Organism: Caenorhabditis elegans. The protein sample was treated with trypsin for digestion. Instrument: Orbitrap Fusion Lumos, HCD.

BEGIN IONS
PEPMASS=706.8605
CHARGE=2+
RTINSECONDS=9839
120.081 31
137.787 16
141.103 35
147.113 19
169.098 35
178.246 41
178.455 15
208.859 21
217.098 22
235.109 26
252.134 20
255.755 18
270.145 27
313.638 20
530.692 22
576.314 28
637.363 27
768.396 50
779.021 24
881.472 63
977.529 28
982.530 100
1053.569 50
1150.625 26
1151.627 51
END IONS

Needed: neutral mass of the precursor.
Take the m/z, subtract 1.00728, multiply what remains by 2, and you get 1411.706 Da.

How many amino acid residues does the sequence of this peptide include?
Number of residues: 12.

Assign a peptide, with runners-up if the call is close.
- FDPATLMEFITK (confident, 99%)

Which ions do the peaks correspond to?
{"y(1)": 147.113, "y(5)": 637.363, "y(6)": 768.396, "y(7)": 881.472, "y(8)": 982.530, "y(9)": 1053.569, "y(10)": 1150.625, "a(2)": 235.109, "int PA-CO": 141.103, "int PA": 169.098, "int PAT-H2O": 252.134, "int PAT": 270.145, "immonium F": 120.081}

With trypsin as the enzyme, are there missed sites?
No missed cleavages.

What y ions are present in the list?
y1, y5, y6, y7, y8, y9 and y10.

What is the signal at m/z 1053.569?
At m/z 1053.569: y(9), corresponding to the last 9 residues (ATLMEFITK), charge 1+.

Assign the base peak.
The ion y(8) accounts for m/z 982.530: the last 8 residues (TLMEFITK), charge 1+.